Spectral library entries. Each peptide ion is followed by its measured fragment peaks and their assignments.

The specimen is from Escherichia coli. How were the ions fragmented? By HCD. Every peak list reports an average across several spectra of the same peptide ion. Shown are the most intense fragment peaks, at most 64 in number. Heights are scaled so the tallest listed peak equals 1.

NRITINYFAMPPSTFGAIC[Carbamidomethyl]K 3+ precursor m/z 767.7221
1279.612,0.056 [y12]
1224.618,0.436 [b10]
1208.578,0.077 [y11]
1196.622,0.351 [a10]
1093.577,0.612 [b9]
1077.539,1.000 [y10]
1065.584,0.207 [a9]
1059.525,0.065 [y10-H2O]
1022.542,0.120 [b8]
1016.546,0.098
1015.549,0.097
980.486,0.389 [y9]
949.446,0.073
931.435,0.047
887.493,0.143
883.438,0.138 [y8]
875.473,0.513 [b7]
847.477,0.078 [a7]
816.462,0.182
813.379,0.220
807.415,0.102
796.399,0.071 [y7]
771.407,0.190
743.406,0.060
717.388,0.201
712.410,0.280 [b6]
700.294,0.238
695.355,0.097 [y6]
669.323,0.071
658.319,0.137
644.351,0.106
630.321,0.054
616.338,0.107
548.286,0.117 [y5]
545.302,0.112
539.273,0.554 [y10^2]
530.265,0.049 [y10-H2O^2]
506.262,0.183
490.747,0.100 [y9^2]
438.240,0.107 [b7^2]
432.220,0.102
420.228,0.058 [y3]
369.141,0.055
307.143,0.239 [y2]
283.144,0.055
282.145,0.062 [internal PPS]
262.139,0.061
258.108,0.061
250.118,0.060
242.149,0.076 [internal GAI]
240.098,0.105
232.140,0.106
228.134,0.102 [internal IN]
219.149,0.069
213.159,0.107
201.123,0.048
201.087,0.086
200.139,0.276 [internal IN-CO]
197.128,0.047
187.144,0.066
185.165,0.154
185.092,0.049 [internal PS]
183.113,0.070
175.119,0.059
Estimated probability: 0.99

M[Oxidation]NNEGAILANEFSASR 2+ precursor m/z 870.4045
1479.738,0.132 [y14 13C]
1478.718,0.104 [y14]
1408.706,0.130
1364.682,0.190 [y13]
1309.638,0.104
1298.711,0.402
1260.645,0.180
1238.597,0.111
1237.609,0.235
1235.640,0.543 [y12]
1204.608,0.116
1200.600,0.262
1200.102,0.126
1178.612,0.173 [y11]
1133.567,0.100
1109.558,0.153
1107.578,0.488 [y10]
1093.037,0.104
1088.572,0.151
1061.546,0.112
994.495,0.909 [y9]
987.528,0.167
986.537,0.231
888.459,0.219
881.411,0.680 [y8]
872.495,0.102
861.904,0.190
861.411,0.120
853.425,0.156
852.424,0.113
842.432,0.146
814.377,0.121
810.375,0.327 [y7]
759.412,1.000
729.288,0.113 [b7-NH3]
725.397,0.291
696.333,0.140 [y6]
688.376,0.380
655.329,0.105
649.857,0.092
633.224,0.093 [b6]
616.202,0.135 [b6-NH3]
567.289,0.198 [y5]
538.301,0.176
505.171,0.212 [b4]
488.254,0.243
420.221,0.174 [y4]
376.128,0.194 [b3]
359.102,0.188 [b3-NH3]
315.167,0.100
270.181,0.157
262.148,0.093 [y2]
262.086,0.393 [b2]
217.064,0.112
216.098,0.141
214.119,0.139
211.144,0.232
210.026,0.137
183.150,0.330
175.120,0.190 [y1]
171.113,0.093
147.113,0.121
136.076,0.136
129.102,0.149
Estimated probability: 0.99